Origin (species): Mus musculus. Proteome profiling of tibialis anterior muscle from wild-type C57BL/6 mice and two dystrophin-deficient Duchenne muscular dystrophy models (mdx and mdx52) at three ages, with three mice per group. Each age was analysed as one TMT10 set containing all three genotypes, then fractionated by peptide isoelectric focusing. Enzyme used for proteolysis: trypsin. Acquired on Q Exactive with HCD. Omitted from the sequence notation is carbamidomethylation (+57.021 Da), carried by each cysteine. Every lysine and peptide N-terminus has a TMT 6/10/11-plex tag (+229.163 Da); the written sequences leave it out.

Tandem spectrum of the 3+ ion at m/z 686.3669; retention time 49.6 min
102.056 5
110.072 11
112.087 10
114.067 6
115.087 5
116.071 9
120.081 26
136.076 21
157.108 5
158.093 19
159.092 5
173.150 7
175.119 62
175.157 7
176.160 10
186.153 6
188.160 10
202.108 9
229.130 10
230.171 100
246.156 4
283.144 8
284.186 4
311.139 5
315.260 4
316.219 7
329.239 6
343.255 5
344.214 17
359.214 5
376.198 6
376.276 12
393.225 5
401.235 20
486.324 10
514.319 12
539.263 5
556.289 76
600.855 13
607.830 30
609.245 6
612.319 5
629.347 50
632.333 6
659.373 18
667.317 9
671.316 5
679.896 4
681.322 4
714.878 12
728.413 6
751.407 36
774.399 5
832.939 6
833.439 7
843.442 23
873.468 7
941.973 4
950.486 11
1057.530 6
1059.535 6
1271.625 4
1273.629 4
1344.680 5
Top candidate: NGIDVDKWDYFAR (almost certain)
Calculated mass: 2056.0784 Da
Precursor error: +0.2 ppm
Share of listed intensity explained: 77%
Cleavages seen: 12 of 12
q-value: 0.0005
Protein: Deoxynucleoside triphosphate triphosphohydrolase SAMHD1 (Samhd1, Q60710)
Protein's organism: Mus musculus
Order not fixed by the main ion series: none
Fragment ions:
102.056 5 ?
110.072 11 ?
112.087 10 imm R-NH3
114.067 6 ?
115.087 5 ?
116.071 9 ?
120.081 26 imm F
136.076 21 imm Y
157.108 5 y1-H2O
158.093 19 y1-NH3
159.092 5 imm W
173.150 7 ?
175.119 62 y1
175.157 7 ?
176.160 10 ?
186.153 6 ?
188.160 10 ?
202.108 9 ?
229.130 10 y2-NH3
230.171 100 cleaved tag
246.156 4 y2
283.144 8 int. YF-CO
284.186 4 ?
311.139 5 int. YF
315.260 4 ?
316.219 7 a1
329.239 6 ?
343.255 5 ?
344.214 17 b1
359.214 5 ?
376.198 6 y3-NH3
376.276 12 ?
393.225 5 y3
401.235 20 b2
486.324 10 a3
514.319 12 b3
539.263 5 y4-NH3
556.289 76 y4
600.855 13 b7++
607.830 30 y7++
609.245 6 ?
612.319 5 b4-NH3
629.347 50 b4
632.333 6 ?
659.373 18 int. DKW
667.317 9 ?
671.316 5 y5
679.896 4 ?
681.322 4 ?
714.878 12 y9++
728.413 6 b5
751.407 36 b9++
774.399 5 int. DKWD
832.939 6 b10++
833.439 7 b10++ isotope
843.442 23 b6
873.468 7 ?
941.973 4 ?
950.486 11 ?
1057.530 6 ?
1059.535 6 ?
1271.625 4 ?
1273.629 4 ?
1344.680 5 ?